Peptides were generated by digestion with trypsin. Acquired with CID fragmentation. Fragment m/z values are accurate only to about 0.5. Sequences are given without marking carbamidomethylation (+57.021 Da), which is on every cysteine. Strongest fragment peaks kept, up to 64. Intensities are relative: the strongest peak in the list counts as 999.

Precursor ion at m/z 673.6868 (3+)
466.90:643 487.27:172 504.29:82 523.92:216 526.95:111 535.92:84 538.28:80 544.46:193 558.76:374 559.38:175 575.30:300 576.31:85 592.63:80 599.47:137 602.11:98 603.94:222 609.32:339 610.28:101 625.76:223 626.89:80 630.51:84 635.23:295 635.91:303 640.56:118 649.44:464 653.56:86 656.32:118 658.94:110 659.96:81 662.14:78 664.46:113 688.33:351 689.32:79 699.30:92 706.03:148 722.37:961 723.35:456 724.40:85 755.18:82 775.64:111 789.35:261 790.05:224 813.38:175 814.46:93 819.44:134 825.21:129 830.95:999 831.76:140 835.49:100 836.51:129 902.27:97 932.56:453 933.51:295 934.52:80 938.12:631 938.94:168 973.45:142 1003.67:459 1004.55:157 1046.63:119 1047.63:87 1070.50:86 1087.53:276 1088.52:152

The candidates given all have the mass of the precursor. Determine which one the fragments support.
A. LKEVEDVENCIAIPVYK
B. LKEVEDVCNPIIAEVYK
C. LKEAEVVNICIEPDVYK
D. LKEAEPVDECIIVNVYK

The answer is B. How many b and y ions match? 6 for A, 21 for B, 6 for C and 6 for D.

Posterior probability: 0.99
Assignments: 466.90 [y8++], 487.27 [b8++], 523.92 [y9++], 538.28 [y4], 544.46 [b9++], 603.94 [y10++], 609.32 [y5], 610.28 [y5 M+1], 649.44 [b11++], 653.56 [y11++], 706.03 [b12++], 722.37 [y6], 723.35 [y6 M+1], 775.64 [y13++], 813.38 [b7], 814.46 [b7 M+1], 825.21 [y14++], 835.49 [y7], 932.56 [y8], 933.51 [y8 M+1], 973.45 [b8], 1046.63 [y9], 1047.63 [y9 M+1], 1087.53 [b9], 1088.52 [b9 M+1]